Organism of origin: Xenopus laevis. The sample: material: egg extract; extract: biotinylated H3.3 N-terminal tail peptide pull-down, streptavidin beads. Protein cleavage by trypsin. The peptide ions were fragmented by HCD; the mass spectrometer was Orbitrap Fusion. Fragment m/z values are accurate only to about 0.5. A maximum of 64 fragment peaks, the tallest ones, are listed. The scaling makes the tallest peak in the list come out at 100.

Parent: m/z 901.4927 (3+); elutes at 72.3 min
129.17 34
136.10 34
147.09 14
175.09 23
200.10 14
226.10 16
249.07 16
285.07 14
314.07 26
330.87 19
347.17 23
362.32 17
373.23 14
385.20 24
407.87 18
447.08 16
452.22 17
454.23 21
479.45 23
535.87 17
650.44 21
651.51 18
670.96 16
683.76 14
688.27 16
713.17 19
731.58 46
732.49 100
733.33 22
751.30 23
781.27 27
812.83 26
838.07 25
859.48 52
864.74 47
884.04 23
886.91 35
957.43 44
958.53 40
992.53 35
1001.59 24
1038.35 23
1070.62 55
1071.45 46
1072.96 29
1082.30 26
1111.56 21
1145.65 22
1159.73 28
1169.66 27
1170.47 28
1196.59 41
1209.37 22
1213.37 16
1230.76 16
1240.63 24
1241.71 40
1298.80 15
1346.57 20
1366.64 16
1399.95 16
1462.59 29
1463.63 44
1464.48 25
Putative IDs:
1. IISREVSDGIVAPGYEDEALKILSK - 90%
Chemical formula: C120H200N30O40
Theoretical neutral mass: 2701.4538 Da
Explained intensity: 33%
Bond coverage: 10 of 24
Observed mass: 2701.456 Da
Ions assigned:
129.17 34 y1-H2O+
136.10 34 immonium Y
147.09 14 y1+
175.09 23 n/a
200.10 14 n/a
226.10 16 n/a
249.07 16 n/a
285.07 14 n/a
314.07 26 b3+
330.87 19 n/a
347.17 23 y3+
362.32 17 n/a
373.23 14 n/a
385.20 24 n/a
407.87 18 n/a
447.08 16 n/a
452.22 17 b4-H2O+
454.23 21 n/a
479.45 23 b9++
535.87 17 b10++
650.44 21 n/a
651.51 18 n/a
670.96 16 n/a
683.76 14 y12++
688.27 16 n/a
713.17 19 n/a
731.58 46 y13++
732.49 100 n/a
733.33 22 n/a
751.30 23 n/a
781.27 27 n/a
812.83 26 n/a
838.07 25 n/a
859.48 52 n/a
864.74 47 n/a
884.04 23 n/a
886.91 35 n/a
957.43 44 b9+
958.53 40 n/a
992.53 35 b19-H2O++
1001.59 24 b19++
1038.35 23 n/a
1070.62 55 b10+
1071.45 46 b10+ M+1
1072.96 29 n/a
1082.30 26 n/a
1111.56 21 n/a
1145.65 22 y10+
1159.73 28 n/a
1169.66 27 b11+
1170.47 28 n/a
1196.59 41 n/a
1209.37 22 n/a
1213.37 16 n/a
1230.76 16 n/a
1240.63 24 b12+
1241.71 40 n/a
1298.80 15 n/a
1346.57 20 n/a
1366.64 16 n/a
1399.95 16 n/a
1462.59 29 y13+
1463.63 44 n/a
1464.48 25 n/a